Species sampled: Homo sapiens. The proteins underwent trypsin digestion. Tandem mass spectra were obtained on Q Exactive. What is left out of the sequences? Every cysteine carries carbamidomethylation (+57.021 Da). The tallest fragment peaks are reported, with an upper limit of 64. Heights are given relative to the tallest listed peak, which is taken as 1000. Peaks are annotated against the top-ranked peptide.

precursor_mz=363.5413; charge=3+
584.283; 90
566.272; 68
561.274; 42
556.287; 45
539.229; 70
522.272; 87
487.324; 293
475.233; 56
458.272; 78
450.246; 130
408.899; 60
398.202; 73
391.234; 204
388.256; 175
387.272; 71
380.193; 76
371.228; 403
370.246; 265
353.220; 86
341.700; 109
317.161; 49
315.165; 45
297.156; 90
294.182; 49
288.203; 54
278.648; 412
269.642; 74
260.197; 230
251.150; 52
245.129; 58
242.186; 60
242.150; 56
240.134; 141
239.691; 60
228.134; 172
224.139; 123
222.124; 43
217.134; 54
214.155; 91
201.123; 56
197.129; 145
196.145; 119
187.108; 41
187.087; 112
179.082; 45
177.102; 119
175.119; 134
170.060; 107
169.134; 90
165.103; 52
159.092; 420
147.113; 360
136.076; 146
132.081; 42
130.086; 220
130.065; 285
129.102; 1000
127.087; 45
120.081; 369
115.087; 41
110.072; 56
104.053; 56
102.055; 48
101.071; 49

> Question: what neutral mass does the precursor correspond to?
The value is 1087.602 Da, the product of (m/z − 1.00728) and 3.

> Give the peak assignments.
101.071 = immonium Q, 102.055 = a1, 129.102 = y1-H2O, 130.086 = y1-NH3, 147.113 = y1, 159.092 = immonium W, 240.134 = b2-H2O, 242.186 = y2-H2O, 260.197 = y2, 297.156 = b3-H2O, 315.165 = b3, 370.246 = y3-H2O, 371.228 = y3-NH3, 388.256 = y3, 398.202 = b4-H2O, 487.324 = y4, 584.283 = b5-H2O

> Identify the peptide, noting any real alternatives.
{"EKGTWVQLK": "99%"}

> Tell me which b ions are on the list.
b3.

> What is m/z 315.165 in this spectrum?
m/z 315.165 corresponds to b3, i.e. the first 3 residues (EKG), charge 1+.

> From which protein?
Large ribosomal subunit protein eL21 (RPL21, P46778), residues 121 to 129.